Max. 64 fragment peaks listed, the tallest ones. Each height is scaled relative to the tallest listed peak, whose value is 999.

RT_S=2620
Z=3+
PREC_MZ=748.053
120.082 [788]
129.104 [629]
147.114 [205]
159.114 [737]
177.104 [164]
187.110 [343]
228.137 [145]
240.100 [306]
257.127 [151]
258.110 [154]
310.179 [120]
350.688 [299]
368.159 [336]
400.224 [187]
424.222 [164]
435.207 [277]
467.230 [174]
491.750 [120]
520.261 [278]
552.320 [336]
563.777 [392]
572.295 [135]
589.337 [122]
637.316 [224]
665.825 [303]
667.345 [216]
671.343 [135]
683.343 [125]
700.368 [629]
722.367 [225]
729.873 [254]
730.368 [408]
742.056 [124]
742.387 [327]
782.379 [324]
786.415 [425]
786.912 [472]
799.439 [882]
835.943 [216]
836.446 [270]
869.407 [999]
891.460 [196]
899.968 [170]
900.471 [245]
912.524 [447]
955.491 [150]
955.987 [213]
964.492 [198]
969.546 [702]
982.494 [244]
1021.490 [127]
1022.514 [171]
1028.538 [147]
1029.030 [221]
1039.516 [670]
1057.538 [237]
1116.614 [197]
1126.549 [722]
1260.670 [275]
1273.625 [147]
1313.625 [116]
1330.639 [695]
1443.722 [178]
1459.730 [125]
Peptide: KSVEQQVIGFSGLSDDKNYK
Estimated confidence: 0.99
Modified residues: none
Elemental formula: C98H156N26O34
Calculated monoisotopic mass: 2241.1277 Da
Matched intensity: 76%
Source protein: BAG family molecular chaperone regulator 5 (BAG5, Q9UL15)
Taxon: Homo sapiens
Measured neutral mass: 2241.137 Da
Order not shown by the fragments: S2-E4
Fragment matches: y7 at 869.407; b7 at 799.439; immonium F at 120.082; int(SV-CO) at 159.114; y10 at 1126.549; b9 at 969.546; y12 at 1330.639; y9 at 1039.516; y1-H2O at 129.104; b6 at 700.368; b8 at 912.524; y10^2 at 563.777; int(SV) at 187.110; y4 at 552.320; precursor-NH3^3 at 742.387; y6 at 782.379; int(EQ-H2O) at 240.100; y12^2 at 665.825; b6^2 at 350.688; y9^2 at 520.261; y7^2 at 435.207; b12 at 1260.670; y16^2+i at 900.471; y8 at 982.494; y19^2 at 1057.538; y13^2 at 722.367; y11^2 at 637.316; y5 at 667.345; y1 at 147.114; b10 at 1116.614; b7^2 at 400.224; y13 at 1443.722; y16^2 at 899.968; y3 at 424.222; int(EQ) at 258.110; int(QQ) at 257.127; y11 at 1273.625; int(QV) at 228.137; b6-NH3 at 683.343; precursor-H2O^3 at 742.056; y8^2 at 491.750; y2 at 310.179; y12-NH3 at 1313.625

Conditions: Taxonomy: Homo sapiens. Note that fragmentation was by HCD.